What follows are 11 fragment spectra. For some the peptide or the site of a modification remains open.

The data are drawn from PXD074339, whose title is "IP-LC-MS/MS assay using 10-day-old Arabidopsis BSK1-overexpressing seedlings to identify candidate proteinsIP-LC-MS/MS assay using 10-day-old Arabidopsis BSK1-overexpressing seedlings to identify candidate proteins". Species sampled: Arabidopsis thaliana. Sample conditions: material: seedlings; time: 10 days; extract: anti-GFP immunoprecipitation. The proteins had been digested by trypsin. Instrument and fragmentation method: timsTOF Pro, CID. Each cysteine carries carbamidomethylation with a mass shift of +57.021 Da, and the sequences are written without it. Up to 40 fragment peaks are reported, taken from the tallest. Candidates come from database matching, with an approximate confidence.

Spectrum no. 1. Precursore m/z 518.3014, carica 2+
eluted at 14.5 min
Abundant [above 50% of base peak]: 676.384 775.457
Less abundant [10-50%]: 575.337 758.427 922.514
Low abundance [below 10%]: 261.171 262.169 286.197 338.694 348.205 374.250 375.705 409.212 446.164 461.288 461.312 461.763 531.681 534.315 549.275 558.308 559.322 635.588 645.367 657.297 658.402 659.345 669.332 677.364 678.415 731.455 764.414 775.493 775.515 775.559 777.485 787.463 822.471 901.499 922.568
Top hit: IFVTNSAKR
How sure: 99%
Competing matches: none
Modified residues: none; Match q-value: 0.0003; Measured neutral mass: 1034.588 Da; Order not shown by the fragments: A7-R9
Ion assignments: {"374.25": "y3", "461.29": "y4", "575.34": "y5", "676.38": "y6", "338.69": "y6(2+)", "775.46": "y7", "922.51": "y8", "461.76": "y8(2+)", "558.31": "y5-17", "659.35": "y6-17", "758.43": "y7-17"}

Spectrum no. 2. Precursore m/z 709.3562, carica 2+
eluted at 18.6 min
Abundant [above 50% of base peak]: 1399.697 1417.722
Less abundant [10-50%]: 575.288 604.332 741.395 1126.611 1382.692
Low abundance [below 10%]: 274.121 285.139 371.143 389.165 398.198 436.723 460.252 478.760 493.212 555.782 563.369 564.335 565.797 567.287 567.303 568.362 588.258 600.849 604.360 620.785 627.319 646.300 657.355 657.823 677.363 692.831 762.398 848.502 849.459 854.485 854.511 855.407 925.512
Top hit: QYNSAIHSIQEK
How sure: 90%
Competing matches: none
Modified residues: none; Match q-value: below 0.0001; Measured neutral mass: 1416.698 Da; Order not shown by the fragments: Q1-Y2, N3-S4, S8-K12
Ion assignments: {"604.33": "y5", "741.40": "y6", "854.49": "y7", "925.51": "y8", "1126.61": "y10", "493.21": "b4", "274.12": "b2-18", "1417.72": "precursor"}

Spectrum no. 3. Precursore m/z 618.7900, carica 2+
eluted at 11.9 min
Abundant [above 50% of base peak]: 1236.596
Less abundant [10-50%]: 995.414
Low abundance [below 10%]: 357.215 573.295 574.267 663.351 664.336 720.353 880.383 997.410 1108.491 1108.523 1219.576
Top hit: KIDCGSACVAR
How sure: 90%
Competing matches: none
Modified residues: only the fixed ones; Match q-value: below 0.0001; Measured neutral mass: 1235.565 Da; Order not shown by the fragments: S6-R11
Ion assignments: {"720.35": "y7", "880.38": "y8", "995.41": "y9", "1108.49": "y10", "357.22": "b3", "574.27": "b5", "1236.60": "precursor"}

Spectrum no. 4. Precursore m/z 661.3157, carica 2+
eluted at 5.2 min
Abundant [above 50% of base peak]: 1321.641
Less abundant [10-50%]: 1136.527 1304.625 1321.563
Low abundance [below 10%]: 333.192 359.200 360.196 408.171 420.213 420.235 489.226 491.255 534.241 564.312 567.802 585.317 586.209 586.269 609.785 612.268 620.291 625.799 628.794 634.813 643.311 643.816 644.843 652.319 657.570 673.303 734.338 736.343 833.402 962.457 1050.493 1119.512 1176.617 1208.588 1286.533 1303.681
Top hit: GKSSEVENASGEK
How sure: 99%
Competing matches: none
Modified residues: none; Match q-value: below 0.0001; Measured neutral mass: 1320.617 Da; Order not shown by the fragments: G1-K2, E7-N8, S10-K13
Ion assignments: {"420.21": "y4", "491.26": "y5", "734.34": "y7", "833.40": "y8", "962.46": "y9", "1136.53": "y11", "360.20": "b4", "489.23": "b5", "1119.51": "y11-17", "652.32": "precursor-18(2+)", "1321.64": "precursor"}

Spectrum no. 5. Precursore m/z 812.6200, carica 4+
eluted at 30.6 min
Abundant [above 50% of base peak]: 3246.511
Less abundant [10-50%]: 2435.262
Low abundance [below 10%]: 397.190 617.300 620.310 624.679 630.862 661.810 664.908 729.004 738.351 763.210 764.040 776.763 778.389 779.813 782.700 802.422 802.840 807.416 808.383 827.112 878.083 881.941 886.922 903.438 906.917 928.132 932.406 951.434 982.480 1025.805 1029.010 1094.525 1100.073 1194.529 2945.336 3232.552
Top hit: RTEITCAACDGHLGHVFKGEGYGNPTDER
How sure: 60%
Competing matches: none
Measured neutral mass: 3246.451 Da
Ion assignments: {"617.30": "y5", "951.43": "y8", "1194.53": "y11", "661.81": "y12(2+)", "729.00": "y20(3+)", "903.44": "b8", "808.38": "precursor-17(4+)"}

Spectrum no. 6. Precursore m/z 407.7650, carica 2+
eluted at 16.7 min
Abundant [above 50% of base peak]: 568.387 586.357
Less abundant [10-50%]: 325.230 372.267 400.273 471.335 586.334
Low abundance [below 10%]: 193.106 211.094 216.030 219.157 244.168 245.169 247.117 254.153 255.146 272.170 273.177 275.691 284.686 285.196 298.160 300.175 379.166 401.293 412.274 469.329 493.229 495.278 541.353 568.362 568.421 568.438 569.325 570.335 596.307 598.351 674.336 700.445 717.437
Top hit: VFPVKPK
How sure: 95%
Competing matches: none
Modified residues: none; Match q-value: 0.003; Measured neutral mass: 813.515 Da; Order not shown by the fragments: V1-F2, P6-K7
Ion assignments: {"244.17": "y2", "372.27": "y3", "471.34": "y4", "568.39": "y5"}

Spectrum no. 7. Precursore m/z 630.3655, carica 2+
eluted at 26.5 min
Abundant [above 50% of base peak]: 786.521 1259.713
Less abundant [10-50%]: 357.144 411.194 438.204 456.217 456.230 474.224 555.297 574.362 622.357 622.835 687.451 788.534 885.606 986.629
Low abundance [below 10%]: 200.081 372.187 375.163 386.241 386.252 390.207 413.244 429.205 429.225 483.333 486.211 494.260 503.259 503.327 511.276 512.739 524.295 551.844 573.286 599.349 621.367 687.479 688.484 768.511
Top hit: GTDTVVLAVEKK
How sure: 90%
Competing matches: none
Modified residues: none; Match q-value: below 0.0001; Measured neutral mass: 1258.716 Da; Order not shown by the fragments: G1-D3, T4-V5, V9-K12
Ion assignments: {"503.33": "y4", "574.36": "y5", "687.45": "y6", "786.52": "y7", "986.63": "y9", "474.22": "b5", "573.29": "b6", "386.24": "y3-18", "768.51": "y7-18", "357.14": "b4-18", "456.22": "b5-18", "621.37": "precursor-18(2+)", "413.24": "internal LAVE"}

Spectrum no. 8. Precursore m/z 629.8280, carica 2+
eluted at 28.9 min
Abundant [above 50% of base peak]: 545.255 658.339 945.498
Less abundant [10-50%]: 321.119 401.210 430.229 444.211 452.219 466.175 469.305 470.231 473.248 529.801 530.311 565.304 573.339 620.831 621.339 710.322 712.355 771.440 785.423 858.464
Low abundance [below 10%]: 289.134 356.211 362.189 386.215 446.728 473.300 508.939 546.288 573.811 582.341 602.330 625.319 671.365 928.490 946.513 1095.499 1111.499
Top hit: EAISSIITHCK
How sure: 99%
Competing matches: none
Modified residues: only the fixed ones; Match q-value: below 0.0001; Taxon: Arabidopsis thaliana; Measured neutral mass: 1257.641 Da; Order not shown by the fragments: H9-K11
Ion assignments: {"444.21": "y3", "545.26": "y4", "658.34": "y5", "386.22": "y6(2+)", "858.46": "y7", "945.50": "y8", "473.25": "y8(2+)", "529.80": "y9(2+)", "565.30": "y10(2+)", "401.21": "b4", "289.13": "y2-18", "470.23": "b5-18", "620.83": "precursor-18(2+)"}

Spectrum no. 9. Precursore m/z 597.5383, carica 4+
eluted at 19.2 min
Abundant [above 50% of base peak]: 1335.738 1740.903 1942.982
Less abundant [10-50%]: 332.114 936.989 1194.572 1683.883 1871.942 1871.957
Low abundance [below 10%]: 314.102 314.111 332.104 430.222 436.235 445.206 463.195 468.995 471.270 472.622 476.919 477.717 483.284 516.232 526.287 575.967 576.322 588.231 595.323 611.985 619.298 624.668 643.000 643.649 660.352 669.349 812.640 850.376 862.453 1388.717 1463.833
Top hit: DSEIAMGGYQPHHLSHRQPAR
How sure: 90%
Competing matches: none
Modified residues: none; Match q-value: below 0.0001; Measured neutral mass: 2386.124 Da; Order not shown by the fragments: D1-E3, G8-Q10, P11-R17, Q18-R21
Ion assignments: {"471.27": "y4", "1335.74": "y11", "1683.88": "y14", "1740.90": "y15", "1871.94": "y16", "1942.98": "y17", "332.11": "b3", "445.21": "b4", "516.23": "b5", "862.45": "y15-17(2+)", "314.10": "b3-18"}

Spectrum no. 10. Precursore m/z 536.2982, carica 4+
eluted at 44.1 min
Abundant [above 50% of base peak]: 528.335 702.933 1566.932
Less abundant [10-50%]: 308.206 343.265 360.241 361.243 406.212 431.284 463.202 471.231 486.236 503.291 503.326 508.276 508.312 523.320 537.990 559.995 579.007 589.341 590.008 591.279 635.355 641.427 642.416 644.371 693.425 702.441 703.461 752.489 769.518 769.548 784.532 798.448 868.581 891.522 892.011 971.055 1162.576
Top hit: NVFSQYGEIVHVKIPAGKR
How sure: 90%
Competing matches: none
Modified residues: none; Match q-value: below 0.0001; Measured neutral mass: 2141.164 Da; Order not shown by the fragments: N1-F3, S4-Q5, G7-V10, G17-R19
Ion assignments: {"360.24": "y3", "431.28": "y4", "528.34": "y5", "641.43": "y6", "769.52": "y7", "868.58": "y8", "503.33": "y9(2+)", "702.44": "y13(2+)", "1566.93": "y14", "891.52": "y16(2+)", "892.01": "b16(2+)", "752.49": "y7-17", "693.43": "y13-18(2+)"}

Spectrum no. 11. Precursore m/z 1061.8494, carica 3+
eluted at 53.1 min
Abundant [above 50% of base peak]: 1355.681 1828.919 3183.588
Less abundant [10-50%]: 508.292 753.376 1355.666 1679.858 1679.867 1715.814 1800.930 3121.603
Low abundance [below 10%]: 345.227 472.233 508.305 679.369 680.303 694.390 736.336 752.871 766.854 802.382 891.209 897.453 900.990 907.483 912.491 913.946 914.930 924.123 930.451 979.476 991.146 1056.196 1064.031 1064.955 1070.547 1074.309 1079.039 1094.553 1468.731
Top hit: IAATMENAQKGEIM(+15.99)PNIPQMSAFWYAVR
How sure: 90%
Competing matches: none
Modified residues: oxidation on M14; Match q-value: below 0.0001; Taxon: Escherichia coli; Measured neutral mass: 3182.526 Da; Order not shown by the fragments: I1-A8, K10-I13, P15-N16, P18-S21, A22-W24, A26-R28
Ion assignments: {"345.23": "y3", "508.29": "y4", "912.49": "y7", "1355.67": "y11", "1468.73": "y12", "1679.86": "y14", "913.95": "y15(2+)", "802.38": "b8", "930.45": "b9", "752.87": "b14(2+)", "1715.81": "b16", "1828.92": "b17", "1056.20": "precursor-17(3+)"}